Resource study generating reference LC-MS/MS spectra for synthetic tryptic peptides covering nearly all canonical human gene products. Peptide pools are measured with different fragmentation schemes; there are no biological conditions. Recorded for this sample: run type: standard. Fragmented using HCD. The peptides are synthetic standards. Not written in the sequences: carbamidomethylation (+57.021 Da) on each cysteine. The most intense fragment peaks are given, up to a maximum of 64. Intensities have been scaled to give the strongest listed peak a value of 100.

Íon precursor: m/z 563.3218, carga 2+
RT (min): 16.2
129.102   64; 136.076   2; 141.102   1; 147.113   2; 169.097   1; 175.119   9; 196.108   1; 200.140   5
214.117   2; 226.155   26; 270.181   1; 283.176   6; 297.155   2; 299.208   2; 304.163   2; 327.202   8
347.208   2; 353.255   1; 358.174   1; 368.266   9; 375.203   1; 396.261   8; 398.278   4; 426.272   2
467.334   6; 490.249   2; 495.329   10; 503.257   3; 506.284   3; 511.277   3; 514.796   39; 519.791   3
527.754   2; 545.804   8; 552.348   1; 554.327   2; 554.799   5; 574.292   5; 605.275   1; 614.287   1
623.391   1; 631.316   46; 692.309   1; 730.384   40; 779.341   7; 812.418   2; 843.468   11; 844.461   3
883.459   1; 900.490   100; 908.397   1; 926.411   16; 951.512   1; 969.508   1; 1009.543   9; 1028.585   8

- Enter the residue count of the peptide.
  11 residues long.

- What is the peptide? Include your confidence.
  PKGLVGAQAER
Estimated confidence: firm

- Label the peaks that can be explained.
  900.490 y9, 631.316 y6, 730.384 y7, 514.796 y10²⁺, 226.155 b2, 843.468 y8, 495.329 b5, 175.119 y1, 368.266 a4, 396.261 b4, 327.202 internal-GLVG, 1028.585 y10, 283.176 b3, 467.334 a5, 574.292 y5, 398.278 internal-KGLV, 503.257 y4, 506.284 y10-NH3²⁺, 299.208 internal-KGL, 304.163 y2, 552.348 b6, 623.391 b7, 614.287 y6-NH3, 883.459 y9-NH3, 270.181 internal-GLV, 358.174 y3-NH3

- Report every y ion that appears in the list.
  y1, y2, y4, y5, y6, y7, y8, y9 and y10.

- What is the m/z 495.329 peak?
  m/z 495.329 is assigned as b5, that is, the first 5 residues (PKGLV), charge 1+.

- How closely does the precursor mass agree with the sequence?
  The calculated m/z comes out at 563.3224, for an error of -1.0 ppm.

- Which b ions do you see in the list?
  b2, b3, b4, b5, b6 and b7.